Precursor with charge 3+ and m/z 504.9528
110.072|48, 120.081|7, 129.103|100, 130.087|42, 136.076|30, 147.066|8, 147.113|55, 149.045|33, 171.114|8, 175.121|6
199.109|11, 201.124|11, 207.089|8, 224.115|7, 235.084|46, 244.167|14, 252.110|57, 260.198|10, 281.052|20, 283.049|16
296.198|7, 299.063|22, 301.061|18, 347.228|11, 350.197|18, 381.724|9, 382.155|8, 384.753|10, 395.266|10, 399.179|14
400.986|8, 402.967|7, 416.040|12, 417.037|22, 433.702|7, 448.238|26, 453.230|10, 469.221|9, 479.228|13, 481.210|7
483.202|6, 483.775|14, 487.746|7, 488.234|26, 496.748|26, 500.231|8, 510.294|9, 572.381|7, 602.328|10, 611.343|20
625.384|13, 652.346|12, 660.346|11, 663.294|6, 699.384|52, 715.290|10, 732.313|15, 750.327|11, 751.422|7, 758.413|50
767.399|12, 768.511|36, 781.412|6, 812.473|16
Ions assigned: y1+ = 175.121, y5+ = 652.346, y6+ = 751.422, b5+ = 625.384, b6++ = 381.724, imm H = 110.072, imm Y = 136.076
Potential peptides: {"RLQVQHVINYSR": "outside chance, 30%"}
Precursor neutral mass: 1511.837 Da

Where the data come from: In terms of species, the sample is from Saccharomyces cerevisiae. Percoll-gradient purified mitochondria from YPGlyA-grown cells, guanidine lysis, acetone precipitation, tryptic digestion; Evosep One with Orbitrap Exploris 480, DDA positive mode; searches include phosphoadenosine (HKSTY) and phosphorylation variable modifications. Conditions of this sample: material: mitochondria; genotype: fmp40 deletion; method: Orbitrap Exploris 480, DDA positive mode. Proteins were subjected to digestion with trypsin. Peptides were fragmented with HCD.